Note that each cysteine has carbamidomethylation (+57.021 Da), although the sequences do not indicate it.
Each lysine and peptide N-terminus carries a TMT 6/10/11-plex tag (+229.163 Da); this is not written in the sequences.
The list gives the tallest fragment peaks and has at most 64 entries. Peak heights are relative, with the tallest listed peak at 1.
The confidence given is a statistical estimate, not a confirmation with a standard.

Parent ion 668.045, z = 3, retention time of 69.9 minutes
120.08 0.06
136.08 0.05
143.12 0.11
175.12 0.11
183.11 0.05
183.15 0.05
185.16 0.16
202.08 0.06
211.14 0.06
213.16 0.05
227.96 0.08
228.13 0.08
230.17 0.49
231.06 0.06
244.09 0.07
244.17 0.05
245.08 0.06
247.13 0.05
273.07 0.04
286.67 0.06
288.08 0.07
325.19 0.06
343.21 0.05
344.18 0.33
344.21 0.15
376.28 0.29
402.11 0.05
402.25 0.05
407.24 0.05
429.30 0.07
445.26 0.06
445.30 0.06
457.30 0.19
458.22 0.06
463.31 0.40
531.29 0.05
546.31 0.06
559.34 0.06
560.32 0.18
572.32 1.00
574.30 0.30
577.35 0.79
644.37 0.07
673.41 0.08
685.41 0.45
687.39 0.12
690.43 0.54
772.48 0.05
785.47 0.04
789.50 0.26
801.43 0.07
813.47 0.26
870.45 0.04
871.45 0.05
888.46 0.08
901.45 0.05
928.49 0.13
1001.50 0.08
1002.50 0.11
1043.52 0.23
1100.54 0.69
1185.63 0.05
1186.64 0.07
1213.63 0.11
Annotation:
376.28: y1 +K
463.31: y2 +S
577.35: y3 +N
690.43: y4 +L
789.50: y5 +V
344.21: b1 +N
457.30: b2 +L
572.32: b3 +D
685.41: b4 +L
813.47: b5 +Q
928.49: b6 +D
1043.52: b7 +D
1100.54: b8 +G
1213.63: b9 +I
445.30: y2-18
559.34: y3-18
560.32: y3-17
673.41: y4-17
772.48: y5-17
429.30: a2
785.47: a5
1185.63: a9
185.16: internal-IV-28
202.08: internal-NS
213.16: internal-IV
228.13: internal-LN
231.06: internal-DD
244.09: internal-QD
288.08: internal-DDG
230.17: tag ion
1186.64: a9 13C
Proposed peptides:
  NLDLQDDGIVLNSK (99%)
Modifications: only the fixed ones
Formula: C81[13C]8H150N20[15N]2O29
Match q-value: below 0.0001
Protein match: RE28271p (Dmel\CG5726, Q7JRH5)
Residues: 89-102

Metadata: Biological source: Drosophila melanogaster. Conditions of this sample: material: embryos; time: 18-24 h after egg laying; extract: anti-HA immunoprecipitation; mixed conditions: BRWD3-HA IP and Oregon-R control IP, 3 replicates each. Protease used: trypsin. The peptide ions were fragmented by HCD; the mass spectrometer was Orbitrap Fusion.